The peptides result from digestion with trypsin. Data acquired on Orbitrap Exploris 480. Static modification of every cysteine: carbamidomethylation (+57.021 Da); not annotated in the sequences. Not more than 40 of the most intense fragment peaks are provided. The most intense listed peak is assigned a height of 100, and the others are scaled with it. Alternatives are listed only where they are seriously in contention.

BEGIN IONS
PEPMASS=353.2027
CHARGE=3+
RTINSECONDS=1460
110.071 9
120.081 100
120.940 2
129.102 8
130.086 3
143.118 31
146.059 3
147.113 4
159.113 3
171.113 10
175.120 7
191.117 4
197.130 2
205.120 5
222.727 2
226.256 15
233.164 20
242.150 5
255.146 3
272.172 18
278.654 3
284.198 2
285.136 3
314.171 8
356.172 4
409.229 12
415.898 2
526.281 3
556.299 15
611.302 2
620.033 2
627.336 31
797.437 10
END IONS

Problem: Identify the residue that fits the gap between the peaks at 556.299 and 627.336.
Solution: The spacing comes out at 71.037. That corresponds to alanine (A), residue mass 71.037.

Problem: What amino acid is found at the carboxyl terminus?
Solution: R (arginine).

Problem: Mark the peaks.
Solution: 110.071 H immonium, 120.081 F immonium, 143.118 internal LG-CO, 171.113 internal LG, 175.120 y1, 205.120 y3^2, 233.164 a2, 242.150 internal GLA, 255.146 y2-NH3, 272.172 y2, 278.654 y4^2, 284.198 internal LGL, 285.136 internal FH, 314.171 y5^2, 356.172 internal AFH, 409.229 y3, 556.299 y4, 627.336 y5, 797.437 y7

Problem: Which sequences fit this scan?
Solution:
#1 FLGLAFHPR, probability 0.99

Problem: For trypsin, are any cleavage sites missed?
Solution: Missed cleavages: none.

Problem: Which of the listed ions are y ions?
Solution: y1, y2, y3, y4, y5 and y7.